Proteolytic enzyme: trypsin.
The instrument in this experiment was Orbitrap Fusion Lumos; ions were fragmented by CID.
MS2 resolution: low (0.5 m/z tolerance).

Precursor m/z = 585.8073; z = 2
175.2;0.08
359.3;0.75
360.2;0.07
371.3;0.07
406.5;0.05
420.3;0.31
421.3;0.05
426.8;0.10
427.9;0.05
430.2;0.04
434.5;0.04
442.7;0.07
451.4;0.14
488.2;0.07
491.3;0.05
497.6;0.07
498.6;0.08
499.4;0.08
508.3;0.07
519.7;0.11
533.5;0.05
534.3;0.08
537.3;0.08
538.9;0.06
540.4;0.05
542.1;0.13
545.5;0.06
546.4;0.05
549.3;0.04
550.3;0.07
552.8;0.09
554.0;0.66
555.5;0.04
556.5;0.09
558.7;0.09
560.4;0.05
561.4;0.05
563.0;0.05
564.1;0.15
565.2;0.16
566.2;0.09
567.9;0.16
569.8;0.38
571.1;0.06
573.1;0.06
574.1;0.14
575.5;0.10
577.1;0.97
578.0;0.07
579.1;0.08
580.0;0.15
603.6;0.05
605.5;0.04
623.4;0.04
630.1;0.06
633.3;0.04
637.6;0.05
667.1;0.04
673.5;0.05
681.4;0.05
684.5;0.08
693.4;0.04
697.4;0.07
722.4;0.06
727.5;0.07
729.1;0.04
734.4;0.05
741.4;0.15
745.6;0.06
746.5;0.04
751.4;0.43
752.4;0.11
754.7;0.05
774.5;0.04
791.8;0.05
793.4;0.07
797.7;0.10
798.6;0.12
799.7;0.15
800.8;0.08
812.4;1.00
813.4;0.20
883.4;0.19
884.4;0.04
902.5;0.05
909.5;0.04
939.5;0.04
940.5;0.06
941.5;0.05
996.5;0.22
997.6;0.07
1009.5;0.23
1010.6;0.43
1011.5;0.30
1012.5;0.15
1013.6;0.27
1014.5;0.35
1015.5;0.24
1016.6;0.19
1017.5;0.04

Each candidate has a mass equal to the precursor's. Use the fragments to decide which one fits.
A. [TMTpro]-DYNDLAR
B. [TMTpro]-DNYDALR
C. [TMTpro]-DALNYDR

B
Compare the matched b and y ions: 7 for A, 10 for B and 5 for C.

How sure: 0.95
Fragment matches: 175.2 y1, 359.3 y3, 751.4 y6, 420.3 b1, 534.3 b2, 697.4 b3, 812.4 b4, 883.4 b5, 996.5 b6, 734.4 y6-NH3, 577.1 precursor-H2O++, 360.2 y3 isotope, 421.3 b1 isotope, 752.4 y6 isotope, 813.4 b4 isotope, 884.4 b5 isotope, 997.6 b6 isotope